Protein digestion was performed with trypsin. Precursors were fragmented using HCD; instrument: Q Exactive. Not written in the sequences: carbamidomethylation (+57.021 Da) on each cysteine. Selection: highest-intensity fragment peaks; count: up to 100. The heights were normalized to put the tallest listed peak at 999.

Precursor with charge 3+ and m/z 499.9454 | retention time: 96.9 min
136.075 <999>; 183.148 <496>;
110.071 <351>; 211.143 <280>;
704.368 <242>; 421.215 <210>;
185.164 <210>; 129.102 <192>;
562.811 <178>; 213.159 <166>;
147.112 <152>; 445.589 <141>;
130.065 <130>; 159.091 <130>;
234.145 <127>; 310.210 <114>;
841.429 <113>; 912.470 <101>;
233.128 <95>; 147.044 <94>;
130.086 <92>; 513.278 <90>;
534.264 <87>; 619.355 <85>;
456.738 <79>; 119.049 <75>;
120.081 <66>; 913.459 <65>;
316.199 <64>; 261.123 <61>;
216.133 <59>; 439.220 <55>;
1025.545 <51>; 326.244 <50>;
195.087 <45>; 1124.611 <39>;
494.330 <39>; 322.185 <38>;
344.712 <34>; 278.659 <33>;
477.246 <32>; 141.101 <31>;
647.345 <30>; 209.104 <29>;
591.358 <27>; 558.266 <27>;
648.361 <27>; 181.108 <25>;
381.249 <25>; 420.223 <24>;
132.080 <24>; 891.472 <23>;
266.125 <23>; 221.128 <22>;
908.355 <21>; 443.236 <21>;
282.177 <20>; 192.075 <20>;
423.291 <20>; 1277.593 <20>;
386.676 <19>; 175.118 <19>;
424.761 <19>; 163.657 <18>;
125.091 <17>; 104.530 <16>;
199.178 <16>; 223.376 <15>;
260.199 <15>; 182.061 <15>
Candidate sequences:
  YPIVLAHGLGGWSK | almost certain, 99%
Modified residues: none
Molecular formula: C72H108N18O17
Calculated mass: 1496.8140 Da
Bond coverage: 13 of 13
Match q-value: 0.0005
Residues the ladder does not order: none
Matched peaks:
- immonium H, 110.071
- y1-H2O, 129.102
- y1-NH3, 130.086
- immonium Y, 136.075
- y1, 147.112
- immonium W, 159.091
- AH-CO internal, 181.108
- PI-CO internal, 183.148
- IV-CO internal, 185.164
- HG internal, 195.087
- AH internal, 209.104
- PI internal, 211.143
- IV internal, 213.159
- y2-H2O, 216.133
- a2, 233.128
- y2, 234.145
- b2, 261.123
- AHG internal, 266.125
- PIV internal, 310.210
- LAH internal, 322.185
- IVL internal, 326.244
- y3, 420.223
- y8++, 421.215
- y13+++, 445.589
- y9++, 456.738
- y4, 477.246
- PIVLA internal, 494.330
- y10++, 513.278
- y5, 534.264
- y11++, 562.811
- y12++, 619.355
- y6, 647.345
- y7, 704.368
- y8, 841.429
- y9, 912.470
- y10, 1025.545
- y11, 1124.611